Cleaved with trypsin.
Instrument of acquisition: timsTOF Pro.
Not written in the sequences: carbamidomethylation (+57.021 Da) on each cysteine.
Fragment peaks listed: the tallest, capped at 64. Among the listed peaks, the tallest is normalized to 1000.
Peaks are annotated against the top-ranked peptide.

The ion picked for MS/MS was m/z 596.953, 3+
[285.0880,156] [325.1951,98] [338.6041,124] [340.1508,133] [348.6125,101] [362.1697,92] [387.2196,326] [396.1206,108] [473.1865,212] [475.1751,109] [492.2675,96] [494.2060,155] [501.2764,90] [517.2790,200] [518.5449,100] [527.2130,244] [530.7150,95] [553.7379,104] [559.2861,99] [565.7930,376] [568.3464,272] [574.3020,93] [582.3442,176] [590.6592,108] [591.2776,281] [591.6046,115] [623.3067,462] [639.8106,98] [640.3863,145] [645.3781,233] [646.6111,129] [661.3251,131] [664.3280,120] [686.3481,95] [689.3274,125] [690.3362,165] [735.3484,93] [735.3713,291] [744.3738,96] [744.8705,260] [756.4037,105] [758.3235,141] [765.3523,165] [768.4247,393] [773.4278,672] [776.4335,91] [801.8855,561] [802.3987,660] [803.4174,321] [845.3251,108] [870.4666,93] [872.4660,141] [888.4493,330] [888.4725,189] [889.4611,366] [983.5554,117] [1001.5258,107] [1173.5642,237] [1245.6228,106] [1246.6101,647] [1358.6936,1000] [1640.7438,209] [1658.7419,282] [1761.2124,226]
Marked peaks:
y4 517.2790
y5 +K 645.3781
y7 +GA 773.4278
y7++ 387.2196
y8 +D 888.4493
y9 +I 1001.5258
y9++ 501.2764
y10++ +E 565.7930
y11 +D 1245.6228
y11++ 623.3067
y12 +L 1358.6936
y13++ +E 744.3738
y14++ +D 801.8855
b13++ 758.3235
y7-NH3 756.4037
y9-H2O++ 492.2675
y13-H2O++ 735.3713
precursor-NH3+++ 591.2776
internal DELD 473.1865
Likeliest peptide: WDELDEIDGAKENVR - near certain, 99%
Formula: C76H117N21O29
Calculated mass: 1787.8326 Da
Matched intensity: 41%
Bonds covered: 11 of 14
Precursor neutral mass: 1787.837 Da
Stretches of unproven order: G9-A10, E12-N13, V14-R15